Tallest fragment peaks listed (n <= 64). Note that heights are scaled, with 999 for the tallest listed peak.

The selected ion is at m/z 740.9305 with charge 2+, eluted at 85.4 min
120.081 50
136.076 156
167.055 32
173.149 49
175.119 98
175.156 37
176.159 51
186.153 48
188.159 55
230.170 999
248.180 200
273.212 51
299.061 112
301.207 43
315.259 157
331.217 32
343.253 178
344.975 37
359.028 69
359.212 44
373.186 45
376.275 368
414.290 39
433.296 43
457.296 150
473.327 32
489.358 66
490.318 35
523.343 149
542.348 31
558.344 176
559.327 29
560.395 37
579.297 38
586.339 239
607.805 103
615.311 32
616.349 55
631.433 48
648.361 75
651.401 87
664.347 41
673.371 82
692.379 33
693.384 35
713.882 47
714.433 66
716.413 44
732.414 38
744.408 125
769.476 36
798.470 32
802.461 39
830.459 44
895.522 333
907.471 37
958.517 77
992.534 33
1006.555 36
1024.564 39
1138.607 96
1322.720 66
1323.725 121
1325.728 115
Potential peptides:
* [+229.1629]-INEPFQFK[+229.1629] [confident, 99%]
PTMs: a TMT 6/10/11-plex tag on the N-terminus and a TMT 6/10/11-plex tag on K8
Elemental formula: C65[13C]8H111N13[15N]2O17
Calculated mass: 1479.8491 Da
Error: -1.8 ppm
Bonds covered: 7 of 7
Order taken from the database: none
Peak identities: [(120.081, "immonium F"), (230.170, "tag ion"), (315.259, "a1"), (343.253, "b1"), (373.186, "internal PFQ"), (376.275, "y1"), (457.296, "b2"), (523.343, "y2"), (558.344, "a3"), (586.339, "b3"), (651.401, "y3"), (732.414, "parent-NH3 2+"), (798.470, "y4"), (802.461, "a5"), (830.459, "b5"), (895.522, "y5"), (958.517, "b6"), (1006.555, "y6-H2O"), (1024.564, "y6"), (1138.607, "y7")]

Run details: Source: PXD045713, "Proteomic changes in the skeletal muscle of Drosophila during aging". The sample was prepared from Drosophila melanogaster. Experimental condition: run type: fraction series; strain: w1118; material: thorax (skeletal muscle), male; mixed conditions: age 1 week and 8 weeks; fraction: 1. Enzymatic digestion was performed using trypsin. Acquisition: HCD on Orbitrap Fusion.